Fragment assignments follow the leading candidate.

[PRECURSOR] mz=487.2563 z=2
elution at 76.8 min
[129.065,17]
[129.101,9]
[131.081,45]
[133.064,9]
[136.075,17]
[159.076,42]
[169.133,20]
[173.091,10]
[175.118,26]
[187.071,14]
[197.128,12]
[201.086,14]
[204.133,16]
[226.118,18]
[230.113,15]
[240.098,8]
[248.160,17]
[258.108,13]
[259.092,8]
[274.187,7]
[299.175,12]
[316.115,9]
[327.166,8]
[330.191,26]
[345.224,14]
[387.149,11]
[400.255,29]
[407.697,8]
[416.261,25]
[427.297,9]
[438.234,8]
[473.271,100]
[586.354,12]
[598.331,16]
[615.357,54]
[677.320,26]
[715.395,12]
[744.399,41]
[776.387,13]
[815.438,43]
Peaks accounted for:
175.118	y1
274.187	y2
345.224	y3
416.261	y4
615.357	y6
744.399	y7
815.438	y8
159.076	b2
230.113	b3
598.331	y6-NH3
131.081	a2
173.091	internal AE-CO
201.086	internal AE
240.098	internal EQ-H2O
258.108	internal EQ
Possible identities:
1) SAAEQAAAVR, probability 99%
Mods: none; Calculated monoisotopic mass: 972.4989 Da; Precursor error: -0.8 ppm; Matched intensity: 46%; Bonds covered: 7 of 9; From protein: Probable endopeptidase Rv2190c (Rv2190c, P9WHU3); Position in protein: 175-184; Observed mass: 972.498 Da; Stretches of unproven order: S1-A2, Q5-A6

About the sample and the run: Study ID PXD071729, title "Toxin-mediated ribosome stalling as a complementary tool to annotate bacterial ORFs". organism=Mycobacterium tuberculosis H37Rv. The digesting enzyme was trypsin. Instrument used: Orbitrap Eclipse.